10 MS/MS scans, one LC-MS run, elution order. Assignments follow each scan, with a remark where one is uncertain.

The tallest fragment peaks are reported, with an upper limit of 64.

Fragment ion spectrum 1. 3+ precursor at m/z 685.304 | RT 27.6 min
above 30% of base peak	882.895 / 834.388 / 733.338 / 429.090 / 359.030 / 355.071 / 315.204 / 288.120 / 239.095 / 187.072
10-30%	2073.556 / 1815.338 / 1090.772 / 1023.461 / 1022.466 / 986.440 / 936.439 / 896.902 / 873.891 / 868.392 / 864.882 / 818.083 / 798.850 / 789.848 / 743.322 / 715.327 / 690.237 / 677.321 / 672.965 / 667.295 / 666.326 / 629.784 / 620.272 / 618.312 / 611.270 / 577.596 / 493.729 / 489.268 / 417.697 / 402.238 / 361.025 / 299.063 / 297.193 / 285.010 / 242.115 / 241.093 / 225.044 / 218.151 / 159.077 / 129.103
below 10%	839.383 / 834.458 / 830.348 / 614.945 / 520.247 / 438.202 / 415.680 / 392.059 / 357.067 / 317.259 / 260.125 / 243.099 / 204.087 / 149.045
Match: DATPAKSDDESTTDESSPAK as its M+2 isotope, probability 99%
PTMs: none
Matched intensity: 42%
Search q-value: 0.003
Fragment matches: 882.895 (y17++), 834.388 (y8), 733.338 (y7), 187.072 (b2), 288.120 (b3), 315.204 (y3), 489.268 (y5), 618.312 (y6), 159.077 (a2), 873.891 (y17-H2O++), 417.697 (y8++), 1022.466 (y10), 1023.461 (y10 M+1), 715.327 (y7-H2O), 297.193 (y3-H2O), 129.103 (y1-H2O), 402.238 (y4), 798.850 (y15++), 218.151 (y2), 789.848 (y15-H2O++), 438.202 (b5-H2O), 260.125 (a3)

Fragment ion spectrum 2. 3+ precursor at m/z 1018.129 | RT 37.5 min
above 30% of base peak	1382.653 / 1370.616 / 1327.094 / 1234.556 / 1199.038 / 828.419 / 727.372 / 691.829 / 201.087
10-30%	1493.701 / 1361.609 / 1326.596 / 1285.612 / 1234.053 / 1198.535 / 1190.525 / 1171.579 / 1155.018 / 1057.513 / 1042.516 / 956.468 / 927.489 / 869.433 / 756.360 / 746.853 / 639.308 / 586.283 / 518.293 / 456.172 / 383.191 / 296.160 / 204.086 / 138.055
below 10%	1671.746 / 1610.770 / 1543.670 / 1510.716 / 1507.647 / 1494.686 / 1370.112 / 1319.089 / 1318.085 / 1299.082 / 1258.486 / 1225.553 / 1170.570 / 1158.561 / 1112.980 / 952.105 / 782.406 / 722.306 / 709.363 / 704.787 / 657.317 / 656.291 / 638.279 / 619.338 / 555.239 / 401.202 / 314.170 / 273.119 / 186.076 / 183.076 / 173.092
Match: EALSGQASGGNDNNQVQPDQDVTPTSGTHK, probability 99%
PTMs: none
Matched intensity: 72%
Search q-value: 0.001
Termini: one end was not made by the enzyme
Fragment matches: 691.829 (y13++), 1382.653 (y13), 727.372 (y7), 1234.556 (y24++ M+1), 1199.038 (y23++ M+1), 828.419 (y8), 201.087 (b2), 1327.094 (y26++ M+1), 1234.053 (y24++), 746.853 (y14-H2O++), 456.172 (int(PDQD)), 1198.535 (y23++), 1155.018 (y22++), 927.489 (y9), 1326.596 (y26++), 296.160 (b3-H2O), 383.191 (b4-H2O), 1361.609 (y27-NH3++), 639.308 (b7-H2O), 1171.579 (y11 M+1), 1042.516 (y10), 586.283 (b6), 314.170 (b3), 656.291 (int(PDQDVT)), 173.092 (a2), 657.317 (b7), 1170.570 (y11), 555.239 (int(PDQDV)), 1370.112 (y27++), 1510.716 (y14), 709.363 (y7-H2O), 183.076 (b2-H2O), 1318.085 (y26-NH3++), 273.119 (int(SGQ)), 401.202 (b4), 1225.553 (y24-NH3++)

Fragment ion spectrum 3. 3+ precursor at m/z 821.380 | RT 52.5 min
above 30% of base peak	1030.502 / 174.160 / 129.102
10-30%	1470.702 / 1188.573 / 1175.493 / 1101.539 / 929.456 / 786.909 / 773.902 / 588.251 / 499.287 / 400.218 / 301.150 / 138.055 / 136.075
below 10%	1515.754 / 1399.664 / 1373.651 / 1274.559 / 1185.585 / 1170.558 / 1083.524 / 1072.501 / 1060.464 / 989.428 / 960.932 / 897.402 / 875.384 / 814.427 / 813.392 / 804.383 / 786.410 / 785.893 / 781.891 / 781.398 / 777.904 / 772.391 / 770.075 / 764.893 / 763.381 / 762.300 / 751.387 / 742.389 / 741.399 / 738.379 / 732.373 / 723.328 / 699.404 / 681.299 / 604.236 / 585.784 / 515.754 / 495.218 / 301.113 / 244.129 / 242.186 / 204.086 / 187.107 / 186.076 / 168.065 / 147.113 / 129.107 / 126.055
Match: YDSTHGTLNADVSATDDSIVVN(-nh3)GK, probability 65%
Fragment matches: 129.102 (y1-H2O), 1030.502 (y10), 1175.493 (b11), 1188.573 (y12), 400.218 (y4), 1101.539 (y11), 588.251 (b11++), 929.456 (y9), 499.287 (y5), 136.075 (immonium Y), 301.150 (y3), 814.427 (y8), 147.113 (y1), 1170.558 (y12-H2O), 1274.559 (b12), 989.428 (b9), 187.107 (y2-NH3), 699.404 (y7), 1060.464 (b10), 585.784 (y12-H2O++), 495.218 (b9++), 762.300 (b7), 681.299 (b13++), 301.113 (int(NAD)), 875.384 (b8), 604.236 (b5), 1083.524 (y11-H2O), 515.754 (y10++)

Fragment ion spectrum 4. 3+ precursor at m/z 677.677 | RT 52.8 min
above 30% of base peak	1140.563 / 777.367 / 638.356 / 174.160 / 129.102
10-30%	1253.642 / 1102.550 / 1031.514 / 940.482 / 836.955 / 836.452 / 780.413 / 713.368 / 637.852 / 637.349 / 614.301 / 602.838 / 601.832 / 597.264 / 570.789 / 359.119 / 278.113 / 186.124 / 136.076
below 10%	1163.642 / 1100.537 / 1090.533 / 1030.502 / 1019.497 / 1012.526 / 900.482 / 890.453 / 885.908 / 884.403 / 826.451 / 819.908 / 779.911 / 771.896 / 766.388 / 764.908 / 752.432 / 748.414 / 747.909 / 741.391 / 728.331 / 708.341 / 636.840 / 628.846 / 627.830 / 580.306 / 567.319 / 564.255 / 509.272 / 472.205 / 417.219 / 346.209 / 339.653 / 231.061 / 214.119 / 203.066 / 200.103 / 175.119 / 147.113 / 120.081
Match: DDQLLRAQAEIVNM(ox)QNR as its M+1 isotope, probability 99%
PTMs: oxidation on M14
Matched intensity: 35%
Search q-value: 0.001
Fragment matches: 1140.563 (b10), 777.367 (y6), 359.119 (b3), 614.301 (y5-CH4SO), 713.368 (y6-CH4SO), 836.955 (y14++ M+1), 780.413 (y13++ M+1), 570.789 (b10++), 1253.642 (b11), 940.482 (b8), 836.452 (y14++), 900.482 (y15++), 890.453 (y7), 472.205 (b4), 779.911 (y13++), 741.391 (b6), 748.414 (y13-CH4SO++ M+1), 826.451 (y7-CH4SO), 417.219 (y3), 1090.533 (y9), 175.119 (y1), 231.061 (b2), 747.909 (y13-CH4SO++), 339.653 (y5++), 1019.497 (y8), 564.255 (y4), 203.066 (a2)

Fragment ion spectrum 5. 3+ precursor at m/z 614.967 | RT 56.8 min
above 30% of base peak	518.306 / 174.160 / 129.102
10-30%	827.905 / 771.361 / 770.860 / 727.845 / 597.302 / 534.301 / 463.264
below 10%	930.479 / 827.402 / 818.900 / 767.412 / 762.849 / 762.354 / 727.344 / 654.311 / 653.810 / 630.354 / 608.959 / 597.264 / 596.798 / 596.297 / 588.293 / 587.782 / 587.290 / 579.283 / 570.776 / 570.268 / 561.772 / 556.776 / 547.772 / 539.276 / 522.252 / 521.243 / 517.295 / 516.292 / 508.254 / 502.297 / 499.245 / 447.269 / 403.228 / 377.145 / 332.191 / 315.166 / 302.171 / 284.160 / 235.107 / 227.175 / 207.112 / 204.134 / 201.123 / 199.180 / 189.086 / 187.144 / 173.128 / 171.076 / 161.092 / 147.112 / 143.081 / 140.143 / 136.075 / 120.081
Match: STLSFDNFYHQVAQGK as its M+1 isotope, probability 99%
PTMs: none
Matched intensity: 45%
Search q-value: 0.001
Fragment matches: 129.102 (y1-H2O), 771.361 (y13++ M+1), 770.860 (y13++), 727.845 (y12++ M+1), 827.905 (y14++ M+1), 189.086 (b2), 727.344 (y12++), 204.134 (y2), 767.412 (y7), 827.402 (y14++), 161.092 (a2), 284.160 (b3-H2O), 654.311 (y11++ M+1), 653.810 (y11++), 403.228 (y4), 596.798 (y10++ M+1), 930.479 (y8), 596.297 (y10++), 120.081 (immonium F), 630.354 (y6), 171.076 (b2-H2O), 502.297 (y5), 608.959 (prec-NH3+++), 147.112 (y1), 136.075 (immonium Y), 762.849 (y13-NH3++ M+1), 332.191 (y3), 539.276 (y9++), 587.782 (y10-NH3++), 315.166 (y3-NH3), 302.171 (b3), 377.145 (int(FDN)), 762.354 (y13-NH3++)

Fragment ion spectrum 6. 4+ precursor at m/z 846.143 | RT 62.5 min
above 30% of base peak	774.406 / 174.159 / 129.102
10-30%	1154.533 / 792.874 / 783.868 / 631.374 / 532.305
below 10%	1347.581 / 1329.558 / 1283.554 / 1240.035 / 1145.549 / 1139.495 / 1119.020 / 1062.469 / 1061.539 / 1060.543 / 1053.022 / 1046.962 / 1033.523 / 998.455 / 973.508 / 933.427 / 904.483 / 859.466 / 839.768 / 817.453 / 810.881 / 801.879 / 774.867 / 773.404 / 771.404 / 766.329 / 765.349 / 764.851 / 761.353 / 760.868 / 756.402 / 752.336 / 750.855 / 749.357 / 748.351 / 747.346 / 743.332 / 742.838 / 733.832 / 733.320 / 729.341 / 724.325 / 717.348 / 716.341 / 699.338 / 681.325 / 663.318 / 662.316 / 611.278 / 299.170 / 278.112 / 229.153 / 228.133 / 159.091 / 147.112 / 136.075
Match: N(deam)GM(ox)KPIIC(cam)C(cam)GESLEQREAGEAESWVSGQIK as its M+1 isotope, probability 90%
PTMs: deamidation on N1, oxidation on M3, carbamidomethylation on C8 and carbamidomethylation on C9
Matched intensity: 19%
Fragment matches: 129.102 (y1-H2O), 631.374 (y6), 532.305 (y5), 904.483 (y8), 817.453 (y7), 159.091 (immonium W), 771.404 (b7), 147.112 (y1), 1033.523 (y9), 1145.549 (y21++)

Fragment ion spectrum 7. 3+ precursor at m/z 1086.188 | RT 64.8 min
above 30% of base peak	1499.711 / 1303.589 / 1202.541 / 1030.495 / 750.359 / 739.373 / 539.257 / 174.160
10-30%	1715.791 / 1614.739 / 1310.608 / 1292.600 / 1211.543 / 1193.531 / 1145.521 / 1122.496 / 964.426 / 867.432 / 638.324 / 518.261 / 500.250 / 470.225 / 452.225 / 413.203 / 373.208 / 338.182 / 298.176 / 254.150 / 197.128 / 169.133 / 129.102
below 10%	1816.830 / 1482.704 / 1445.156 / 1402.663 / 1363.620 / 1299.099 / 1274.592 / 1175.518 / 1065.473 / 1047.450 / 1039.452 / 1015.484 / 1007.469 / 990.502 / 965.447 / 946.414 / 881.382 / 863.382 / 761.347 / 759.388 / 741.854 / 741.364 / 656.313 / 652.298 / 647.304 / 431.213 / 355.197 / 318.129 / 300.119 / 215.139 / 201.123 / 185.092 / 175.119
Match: ATVTYEDTTTGAVLTTDPITGDYQTVSNYR as its M+3 isotope, probability 99%
PTMs: none
Matched intensity: 55%
Fragment matches: 539.257 (y4), 1202.541 (y10), 1303.589 (y11), 739.373 (y6), 1030.495 (y8), 867.432 (y7), 254.150 (b3-H2O), 638.324 (y5), 1145.521 (y9), 1193.531 (b12-H2O), 1310.608 (b13), 197.128 (int(LT-H2O)), 373.208 (b4), 1211.543 (b12), 1292.600 (b13-H2O), 518.261 (b5-H2O), 338.182 (y2), 452.225 (y3), 964.426 (b9-H2O), 1122.496 (b11-H2O), 175.119 (y1), 431.213 (int(LTTD)), 355.197 (b4-H2O), 647.304 (b6-H2O), 300.119 (int(DTT-H2O)), 1065.473 (b10-H2O), 652.298 (y11++), 201.123 (int(TV)), 863.382 (b8-H2O), 318.129 (int(DTT)), 881.382 (b8), 215.139 (int(LT))

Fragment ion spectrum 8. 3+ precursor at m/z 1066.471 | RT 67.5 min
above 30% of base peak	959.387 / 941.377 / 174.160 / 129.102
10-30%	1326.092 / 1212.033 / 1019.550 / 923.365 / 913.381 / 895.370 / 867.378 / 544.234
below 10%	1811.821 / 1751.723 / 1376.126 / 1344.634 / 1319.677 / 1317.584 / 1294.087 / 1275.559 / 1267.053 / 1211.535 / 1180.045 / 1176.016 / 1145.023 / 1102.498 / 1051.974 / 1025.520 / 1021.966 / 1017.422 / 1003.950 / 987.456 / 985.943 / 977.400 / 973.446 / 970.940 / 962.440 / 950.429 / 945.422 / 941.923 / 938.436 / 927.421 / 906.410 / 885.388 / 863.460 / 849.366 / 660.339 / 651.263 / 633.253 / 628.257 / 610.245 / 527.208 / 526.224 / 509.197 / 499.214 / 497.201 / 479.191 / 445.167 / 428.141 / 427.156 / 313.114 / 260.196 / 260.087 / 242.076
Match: DGSANVTQAM(ox)TYQFDDDYHGVFNVQDLK as its M+3 isotope, probability 90%
PTMs: oxidation on M10
Matched intensity: 33%
Fragment matches: 129.102 (y1-H2O), 1326.092 (y22++), 544.234 (b6), 1212.033 (y20++ M+1), 1019.550 (y9), 260.196 (y2), 242.076 (b3-H2O), 445.167 (b5), 428.141 (b5-NH3), 863.460 (y7), 1267.053 (y21-NH3++), 1102.498 (y18++), 1294.087 (y22-CH4SO++), 1317.584 (y22-NH3++), 1275.559 (y21++), 260.087 (b3), 313.114 (b4-H2O), 1051.974 (y17++), 1811.821 (y15), 527.208 (b6-NH3), 1319.677 (y11), 1176.016 (y19++), 906.410 (y15++), 628.257 (b7-NH3), 427.156 (b5-H2O), 1211.535 (y20++), 526.224 (b6-H2O), 660.339 (y11++)

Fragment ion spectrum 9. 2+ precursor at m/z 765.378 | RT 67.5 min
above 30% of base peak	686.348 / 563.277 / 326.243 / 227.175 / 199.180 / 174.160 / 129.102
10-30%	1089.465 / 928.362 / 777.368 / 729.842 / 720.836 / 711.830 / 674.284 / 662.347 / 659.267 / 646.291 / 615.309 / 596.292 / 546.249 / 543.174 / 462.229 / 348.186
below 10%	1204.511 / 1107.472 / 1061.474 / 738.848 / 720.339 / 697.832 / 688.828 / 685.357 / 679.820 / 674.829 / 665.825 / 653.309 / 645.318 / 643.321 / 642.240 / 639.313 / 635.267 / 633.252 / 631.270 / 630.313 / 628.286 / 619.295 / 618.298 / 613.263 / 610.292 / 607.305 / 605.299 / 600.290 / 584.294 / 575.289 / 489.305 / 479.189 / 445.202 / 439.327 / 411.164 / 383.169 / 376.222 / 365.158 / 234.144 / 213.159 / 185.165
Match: ILVLYC(triox)DVTNNSK, probability 90%
PTMs: trioxidation on C6
Matched intensity: 47%
Fragment matches: 563.277 (y5), 227.175 (b2), 129.102 (y1-H2O), 326.243 (b3), 199.180 (a2), 462.229 (y4), 662.347 (y6), 777.368 (y7), 348.186 (y3), 928.362 (y8), 546.249 (y5-NH3), 543.174 (int(LYC(triox)D)), 234.144 (y2), 445.202 (y4-NH3), 1204.511 (y10), 489.305 (int(LVLY)), 439.327 (b4), 376.222 (int(VLY)), 645.318 (y6-NH3)

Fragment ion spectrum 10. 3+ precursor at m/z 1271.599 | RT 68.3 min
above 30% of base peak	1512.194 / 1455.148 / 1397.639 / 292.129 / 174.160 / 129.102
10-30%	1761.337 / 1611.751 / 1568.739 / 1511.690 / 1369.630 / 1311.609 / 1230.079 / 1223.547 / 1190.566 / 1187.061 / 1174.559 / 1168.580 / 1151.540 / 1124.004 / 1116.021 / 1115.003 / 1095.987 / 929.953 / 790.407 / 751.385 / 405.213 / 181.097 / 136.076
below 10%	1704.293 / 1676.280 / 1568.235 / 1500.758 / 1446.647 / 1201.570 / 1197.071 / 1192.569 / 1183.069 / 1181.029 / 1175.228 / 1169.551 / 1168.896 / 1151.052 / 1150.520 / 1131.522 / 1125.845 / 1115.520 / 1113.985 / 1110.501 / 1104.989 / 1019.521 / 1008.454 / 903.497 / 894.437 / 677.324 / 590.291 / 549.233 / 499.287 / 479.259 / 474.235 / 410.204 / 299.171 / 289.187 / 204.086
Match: YQLGQSLLN(deam)GDYSAANQEATADAYVAGRYGSWTAAK as its M+1 isotope, probability 90%
PTMs: deamidation on N9
Matched intensity: 50%
Fragment matches: 1455.148 (y28++), 292.129 (b2), 129.102 (y1-H2O), 1397.639 (y27++), 1511.690 (b14), 1230.079 (y24++), 1568.739 (y30++ M+1), 1611.751 (y31++), 136.076 (immonium Y), 1116.021 (y21++ M+1), 1311.609 (y25++), 790.407 (b7), 405.213 (b3), 929.953 (y18++), 1190.566 (b11), 1568.235 (y30++), 590.291 (b5), 1500.758 (y14), 1704.293 (y33++), 1115.520 (y21++), 677.324 (b6), 894.437 (y17++), 903.497 (b8), 1446.647 (y28-NH3++), 299.171 (int(QLG)), 1151.052 (y22++), 289.187 (y3)

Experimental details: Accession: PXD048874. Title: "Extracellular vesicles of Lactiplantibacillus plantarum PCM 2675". Proteins carried in extracellular vesicles of the probiotic Lactiplantibacillus plantarum PCM 2675 were identified by shotgun proteomics. Vesicles were isolated from cells grown on MRS agar, and two biological replicates were analysed; there is no comparison group in this dataset. The sample: organism: Lactiplantibacillus plantarum; strain: PCM 2675; material: extracellular vesicles; medium: MRS agar. The peptides result from digestion with trypsin. Instrument | Q Exactive HF.